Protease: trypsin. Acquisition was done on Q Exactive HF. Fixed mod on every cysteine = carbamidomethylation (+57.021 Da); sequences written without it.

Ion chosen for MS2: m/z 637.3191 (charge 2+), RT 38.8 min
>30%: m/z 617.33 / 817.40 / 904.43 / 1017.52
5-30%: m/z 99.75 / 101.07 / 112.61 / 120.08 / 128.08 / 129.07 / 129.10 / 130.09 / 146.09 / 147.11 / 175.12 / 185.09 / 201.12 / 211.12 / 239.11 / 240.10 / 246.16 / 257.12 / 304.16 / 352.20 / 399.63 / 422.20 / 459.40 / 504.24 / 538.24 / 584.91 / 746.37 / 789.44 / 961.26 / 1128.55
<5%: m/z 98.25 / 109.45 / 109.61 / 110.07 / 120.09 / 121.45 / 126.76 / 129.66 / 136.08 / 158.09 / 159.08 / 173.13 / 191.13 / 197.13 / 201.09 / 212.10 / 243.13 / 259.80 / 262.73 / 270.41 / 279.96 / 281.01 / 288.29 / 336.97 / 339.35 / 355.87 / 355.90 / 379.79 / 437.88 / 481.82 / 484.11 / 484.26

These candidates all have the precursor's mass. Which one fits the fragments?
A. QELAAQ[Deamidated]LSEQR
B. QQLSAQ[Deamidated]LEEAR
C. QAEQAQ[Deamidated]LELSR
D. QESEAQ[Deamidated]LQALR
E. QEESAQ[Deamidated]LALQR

Choose B, QQLSAQ[Deamidated]LEEAR. For the b and y ions, the match counts are 1 for A, 9 for B, 1 for C, 1 for D and 1 for E.

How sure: 99%
Labelled peaks: 101.07 -> a1 | 158.09 -> y1-NH3 | 159.08 -> internal-SA | 173.13 -> internal-LS-CO | 175.12 -> y1 | 201.09 -> internal-AQ[Deamidated] | 201.12 -> internal-LS | 239.11 -> b2-H2O | 240.10 -> b2-NH3 | 243.13 -> internal-Q[Deamidated]L | 246.16 -> y2 | 257.12 -> b2 | 352.20 -> b3-H2O | 504.24 -> y4 | 617.33 -> y5 | 746.37 -> y6 | 817.40 -> y7 | 904.43 -> y8 | 1017.52 -> y9 | 1128.55 -> y10-NH3